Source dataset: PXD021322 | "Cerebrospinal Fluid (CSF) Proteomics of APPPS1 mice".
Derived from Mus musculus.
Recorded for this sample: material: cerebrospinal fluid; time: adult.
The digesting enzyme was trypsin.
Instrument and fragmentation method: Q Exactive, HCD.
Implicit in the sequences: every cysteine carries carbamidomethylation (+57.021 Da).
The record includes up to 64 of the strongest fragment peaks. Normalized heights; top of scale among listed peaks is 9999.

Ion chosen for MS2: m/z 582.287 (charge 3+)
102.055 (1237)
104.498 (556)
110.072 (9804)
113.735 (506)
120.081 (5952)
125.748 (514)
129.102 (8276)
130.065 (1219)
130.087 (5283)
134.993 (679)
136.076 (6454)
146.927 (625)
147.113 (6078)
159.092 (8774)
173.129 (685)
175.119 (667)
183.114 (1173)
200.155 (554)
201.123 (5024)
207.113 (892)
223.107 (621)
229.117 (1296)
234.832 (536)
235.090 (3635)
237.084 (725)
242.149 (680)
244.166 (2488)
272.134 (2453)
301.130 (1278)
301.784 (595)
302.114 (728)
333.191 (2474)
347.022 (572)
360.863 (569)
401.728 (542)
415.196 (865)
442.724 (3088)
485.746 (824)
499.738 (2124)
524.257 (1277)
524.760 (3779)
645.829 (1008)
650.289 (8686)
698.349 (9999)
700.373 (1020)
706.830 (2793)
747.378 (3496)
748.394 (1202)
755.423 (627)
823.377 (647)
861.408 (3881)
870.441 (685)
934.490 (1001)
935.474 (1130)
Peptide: RDPTLDYHWDLWK
Match probability: 0.99
Competing matches: none in contention
Calculated monoisotopic mass: 1743.8369 Da; Share of listed intensity explained: 71%; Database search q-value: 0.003; From protein: Cathepsin S (Ctss, O70370); Residues: 28-40; Taxon: Mus musculus; Measured neutral mass: 1743.839 Da; Cleavage: one end was not made by the enzyme; Residues whose order the peaks leave open: R1-D2, P3-D6, W9-D10
Assignments: imm. H at 110.072, y1-H2O at 129.102, y1-NH3 at 130.087, imm. Y at 136.076, y1 at 147.113, imm. W at 159.092, int(LD-CO) at 201.123, int(LD) at 229.117, b2 at 272.134, int(YH) at 301.130, int(WD) at 302.114, y2 at 333.191, int(WDL) at 415.196, y6²⁺ at 442.724, b8²⁺ at 499.738, y7²⁺ at 524.257, b10²⁺ at 650.289, b6 at 698.349, b11²⁺ at 706.830, y5 at 747.378, b7 at 861.408